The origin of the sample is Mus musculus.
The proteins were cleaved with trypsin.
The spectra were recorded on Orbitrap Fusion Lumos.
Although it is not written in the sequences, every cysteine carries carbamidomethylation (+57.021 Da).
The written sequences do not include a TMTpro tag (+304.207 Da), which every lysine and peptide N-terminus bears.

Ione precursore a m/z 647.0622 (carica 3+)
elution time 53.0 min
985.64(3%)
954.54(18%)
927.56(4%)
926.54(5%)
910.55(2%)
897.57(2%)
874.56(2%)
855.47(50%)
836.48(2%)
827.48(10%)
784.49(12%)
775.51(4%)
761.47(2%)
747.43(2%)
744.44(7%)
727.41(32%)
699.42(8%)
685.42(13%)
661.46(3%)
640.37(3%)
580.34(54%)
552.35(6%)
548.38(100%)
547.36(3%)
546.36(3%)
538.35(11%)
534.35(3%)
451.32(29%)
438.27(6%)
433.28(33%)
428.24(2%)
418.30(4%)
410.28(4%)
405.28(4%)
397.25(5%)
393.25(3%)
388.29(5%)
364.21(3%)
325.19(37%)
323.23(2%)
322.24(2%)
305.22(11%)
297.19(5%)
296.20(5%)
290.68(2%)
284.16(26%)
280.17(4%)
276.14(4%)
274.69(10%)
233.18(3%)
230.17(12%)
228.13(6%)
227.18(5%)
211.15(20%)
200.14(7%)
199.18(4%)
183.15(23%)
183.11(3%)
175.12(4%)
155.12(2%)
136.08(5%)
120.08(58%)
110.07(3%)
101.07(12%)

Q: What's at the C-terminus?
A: Lysine [K].

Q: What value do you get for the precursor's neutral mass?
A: That works out to 1938.165 Da: (m/z − 1.00728) × 3.

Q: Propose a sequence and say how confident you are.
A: QFFQVPLNIPK (99%)

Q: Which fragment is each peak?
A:
  548.38 y2+
  120.08 F immonium
  580.34 b2+
  855.47 b4+
  325.19 int QVP
  433.28 b1+
  727.41 b3+
  451.32 y1+
  183.15 int PL-CO
  211.15 int PL
  954.54 b5+
  101.07 Q immonium
  305.22 tag ion
  274.69 y2++
  827.48 a4+
  699.42 a3+
  200.14 int QV-CO
  438.27 int QVPL
  552.35 a2+
  228.13 int QV
  926.54 a5+
  276.14 int FQ
  405.28 a1+
  775.51 y4+
  661.46 y3+
  534.35 y7-NH3++
  985.64 y6+

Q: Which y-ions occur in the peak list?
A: y1, y2, y3, y4 and y6.

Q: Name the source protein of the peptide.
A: Glutathione S-transferase kappa 1 (Gstk1, Q9DCM2), residues 75 to 85.

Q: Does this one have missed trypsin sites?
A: No site was missed.